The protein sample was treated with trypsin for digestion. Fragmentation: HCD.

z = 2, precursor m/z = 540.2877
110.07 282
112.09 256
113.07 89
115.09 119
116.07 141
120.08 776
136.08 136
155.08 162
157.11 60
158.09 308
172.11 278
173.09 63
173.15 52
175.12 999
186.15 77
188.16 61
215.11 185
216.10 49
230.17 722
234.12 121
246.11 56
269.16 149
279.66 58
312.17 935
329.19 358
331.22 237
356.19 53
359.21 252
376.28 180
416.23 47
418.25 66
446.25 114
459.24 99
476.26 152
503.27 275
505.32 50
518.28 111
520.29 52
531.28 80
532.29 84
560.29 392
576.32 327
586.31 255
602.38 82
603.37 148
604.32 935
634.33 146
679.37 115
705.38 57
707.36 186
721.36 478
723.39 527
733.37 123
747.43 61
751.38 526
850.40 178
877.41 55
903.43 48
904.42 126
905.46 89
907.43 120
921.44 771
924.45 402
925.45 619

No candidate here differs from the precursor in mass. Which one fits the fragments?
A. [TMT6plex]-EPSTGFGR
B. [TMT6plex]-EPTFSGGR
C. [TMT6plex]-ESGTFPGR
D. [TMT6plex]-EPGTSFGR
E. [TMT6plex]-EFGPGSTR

Candidate C.

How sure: 0.99
Matched peaks:
112.09 R-NH3 immonium
120.08 F immonium
155.08 internal PG
157.11 y1-H2O
158.09 y1-NH3
175.12 y1
215.11 y2-NH3
230.17 intact tag
246.11 internal SGT
312.17 y3-NH3
329.19 y3
331.22 a1
359.21 b1
418.25 a2
446.25 b2
459.24 y4-NH3
476.26 y4
503.27 b3
531.28 parent-H2O 2+
560.29 y5-NH3
576.32 a4
586.31 b4-H2O
604.32 b4
634.33 y6
721.36 y7
723.39 a5
733.37 b5-H2O
751.38 b5
905.46 b7